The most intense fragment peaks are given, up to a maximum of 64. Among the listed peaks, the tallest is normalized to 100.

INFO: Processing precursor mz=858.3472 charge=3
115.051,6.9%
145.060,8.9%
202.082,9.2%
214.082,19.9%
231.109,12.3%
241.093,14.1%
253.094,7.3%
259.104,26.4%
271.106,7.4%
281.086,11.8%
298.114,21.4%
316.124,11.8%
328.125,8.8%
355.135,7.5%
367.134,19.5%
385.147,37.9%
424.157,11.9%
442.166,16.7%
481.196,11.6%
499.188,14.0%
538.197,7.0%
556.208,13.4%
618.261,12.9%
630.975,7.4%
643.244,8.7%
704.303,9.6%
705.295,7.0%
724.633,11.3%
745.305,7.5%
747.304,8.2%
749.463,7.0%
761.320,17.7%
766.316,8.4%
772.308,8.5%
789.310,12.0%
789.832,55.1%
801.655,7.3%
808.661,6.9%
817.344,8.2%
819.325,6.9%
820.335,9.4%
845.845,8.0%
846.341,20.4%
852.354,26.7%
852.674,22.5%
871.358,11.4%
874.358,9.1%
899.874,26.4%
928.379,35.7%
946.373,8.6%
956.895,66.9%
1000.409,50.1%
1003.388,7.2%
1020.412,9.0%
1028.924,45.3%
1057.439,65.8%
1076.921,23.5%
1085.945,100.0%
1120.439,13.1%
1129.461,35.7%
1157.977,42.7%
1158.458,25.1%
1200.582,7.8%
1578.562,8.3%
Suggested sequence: GGGSGSGGGSGGGYGGGSGSRGGSGGSHGGGSGF (prob. 99%)
Mods: none; Formula: C98H145N39O44; Precursor error: -4.3 ppm; Explained intensity: 76%; Cleavages seen: 19 of 33; Protein's organism: Homo sapiens; Stretches of unproven order: G3-S4, S18-R21, G22-S24, G29-F34
Annotated peaks: y6 481.196 | y7 618.261 | y8 705.295 | y10 819.325 | y13 1020.412 | y17++ 704.303 | y19++ 761.320 | y20++ 789.832 | y21++ 871.358 | y22++ 899.874 | y23++ 928.379 | y24++ 956.895 | y25++ 1000.409 | y26++ 1028.924 | y27++ 1057.439 | y28++ 1085.945 | y29++ 1129.461 | y30++ 1157.977 | y32+++ 820.335 | b2 115.051 | b4 259.104 | b5 316.124 | y28-H2O++ 1076.921 | y29-H2O++ 1120.439 | b4-H2O 241.093 | b5-H2O 298.114 | b6-H2O 385.147 | b7-H2O 442.166 | b8-H2O 499.188 | b9-H2O 556.208 | b10-H2O 643.244 | a4 231.109 | precursor-H2O+++ 852.354 | precursor-NH3+++ 852.674 | internal GS 145.060 | internal GGS 202.082

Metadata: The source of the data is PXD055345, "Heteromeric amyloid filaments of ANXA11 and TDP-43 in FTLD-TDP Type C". Sample organism: Homo sapiens. Cleavage enzyme: chymotrypsin. The spectra come from Q Exactive Plus, and fragmentation was by HCD.